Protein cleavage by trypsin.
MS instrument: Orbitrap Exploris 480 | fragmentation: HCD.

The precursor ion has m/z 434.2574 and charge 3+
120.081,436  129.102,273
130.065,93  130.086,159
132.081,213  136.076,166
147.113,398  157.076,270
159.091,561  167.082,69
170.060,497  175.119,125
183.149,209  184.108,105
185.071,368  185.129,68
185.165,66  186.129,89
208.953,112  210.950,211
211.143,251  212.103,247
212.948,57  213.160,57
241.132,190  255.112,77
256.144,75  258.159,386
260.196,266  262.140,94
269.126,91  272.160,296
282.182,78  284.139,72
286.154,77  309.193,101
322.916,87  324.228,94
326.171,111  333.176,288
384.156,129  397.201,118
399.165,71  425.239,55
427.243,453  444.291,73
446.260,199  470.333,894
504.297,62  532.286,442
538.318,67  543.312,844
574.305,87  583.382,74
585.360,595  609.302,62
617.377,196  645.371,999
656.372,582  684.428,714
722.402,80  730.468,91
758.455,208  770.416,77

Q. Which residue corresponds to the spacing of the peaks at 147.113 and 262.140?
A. The spacing comes out at 115.027. That corresponds to aspartate (D), residue mass 115.027.

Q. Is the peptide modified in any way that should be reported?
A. No reportable modification.

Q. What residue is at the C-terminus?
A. Lysine (K).

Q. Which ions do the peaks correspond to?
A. 645.371 [b5], 543.312 [y5], 532.286 [b4], 120.081 [immonium F], 147.113 [y1], 272.160 [y5²⁺], 333.176 [y3], 129.102 [y1-H2O], 758.455 [b6], 446.260 [y4], 617.377 [a5], 130.086 [y1-NH3], 324.228 [int. ILP], 262.140 [y2], 282.182 [int. PLA]

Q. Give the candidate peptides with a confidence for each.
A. FREVILPLADK - 99%

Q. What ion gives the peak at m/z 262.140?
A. m/z 262.140 is identified as y2, representing the last 2 residues (DK), charge 1+.

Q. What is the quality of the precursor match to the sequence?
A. Taking 434.2590 as the calculated m/z, the error equals -3.6 ppm.

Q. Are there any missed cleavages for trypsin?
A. 1 skipped, after R2.